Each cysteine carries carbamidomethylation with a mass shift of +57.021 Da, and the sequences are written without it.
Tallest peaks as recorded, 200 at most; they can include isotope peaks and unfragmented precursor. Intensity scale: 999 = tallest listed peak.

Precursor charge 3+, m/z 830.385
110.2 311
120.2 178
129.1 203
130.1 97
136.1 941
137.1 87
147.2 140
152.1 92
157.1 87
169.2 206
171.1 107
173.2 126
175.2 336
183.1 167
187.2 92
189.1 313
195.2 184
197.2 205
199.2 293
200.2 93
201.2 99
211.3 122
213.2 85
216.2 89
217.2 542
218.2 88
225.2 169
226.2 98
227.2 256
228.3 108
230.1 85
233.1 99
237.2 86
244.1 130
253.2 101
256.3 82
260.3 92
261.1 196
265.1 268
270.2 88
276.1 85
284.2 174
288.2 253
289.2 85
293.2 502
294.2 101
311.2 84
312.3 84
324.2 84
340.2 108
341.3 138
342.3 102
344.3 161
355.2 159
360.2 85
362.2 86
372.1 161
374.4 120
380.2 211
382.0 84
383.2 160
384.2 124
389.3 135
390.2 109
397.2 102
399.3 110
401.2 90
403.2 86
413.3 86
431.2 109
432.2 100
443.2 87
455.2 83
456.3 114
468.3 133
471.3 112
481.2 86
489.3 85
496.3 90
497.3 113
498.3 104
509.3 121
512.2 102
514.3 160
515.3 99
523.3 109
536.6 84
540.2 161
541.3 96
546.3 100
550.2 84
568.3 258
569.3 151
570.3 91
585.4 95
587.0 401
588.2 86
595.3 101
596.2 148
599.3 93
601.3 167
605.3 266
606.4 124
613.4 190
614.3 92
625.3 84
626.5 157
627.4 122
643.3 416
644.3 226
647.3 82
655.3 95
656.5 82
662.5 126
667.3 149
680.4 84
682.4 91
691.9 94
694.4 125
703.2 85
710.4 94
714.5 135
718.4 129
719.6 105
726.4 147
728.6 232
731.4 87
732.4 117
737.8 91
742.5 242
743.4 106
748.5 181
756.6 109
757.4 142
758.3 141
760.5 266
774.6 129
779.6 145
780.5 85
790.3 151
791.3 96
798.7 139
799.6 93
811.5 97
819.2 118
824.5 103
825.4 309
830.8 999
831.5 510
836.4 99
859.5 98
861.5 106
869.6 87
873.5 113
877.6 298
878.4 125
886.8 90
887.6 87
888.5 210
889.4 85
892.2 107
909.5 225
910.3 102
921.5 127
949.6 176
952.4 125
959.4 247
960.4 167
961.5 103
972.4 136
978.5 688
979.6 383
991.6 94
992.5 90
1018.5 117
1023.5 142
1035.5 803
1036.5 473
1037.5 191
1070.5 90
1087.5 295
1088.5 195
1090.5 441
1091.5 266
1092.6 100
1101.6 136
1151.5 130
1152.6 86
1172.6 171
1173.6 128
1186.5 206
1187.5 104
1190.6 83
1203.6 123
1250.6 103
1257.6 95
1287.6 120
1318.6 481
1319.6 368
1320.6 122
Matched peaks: 110.2 immonium H, 120.2 immonium F, 136.1 immonium Y, 175.2 y(1), 189.1 a(2), 217.2 b(2), 288.2 y(2), 380.2 b(3), 509.3 b(4), 514.3 y(4), 601.3 y(5), 694.4 y(12)^2, 737.8 y(13)^2, 748.5 y(6), 811.5 y(14)^2, 909.5 y(16)^2, 952.4 y(8), 1023.5 y(9), 1101.6 b(19)^2, 1151.5 y(10), 1152.6 y(10) iso1, 1250.6 y(11)
First choice: SEYEYPVFSHVQAGM[+15.9949]FSPELR
Match confidence: firm
Modifications: oxidation on M15
Elemental formula: C113H161N27O35S
Calculated mass: 2488.1369 Da
Share of listed intensity explained: 15%
Source protein: Phage repressor protein CI (ECs_0274, Q8X7M5)
Residues: 100-120
Species: Escherichia coli
Observed mass: 2488.133 Da

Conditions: Sample source (organism): Escherichia coli. Recorded for this sample: material: cell pellet; medium: Mueller-Hinton II broth; time: overnight culture. Proteins were digested with trypsin. Instrument and fragmentation method: Orbitrap Fusion Lumos, HCD. Fragment tolerance: 0.5 m/z.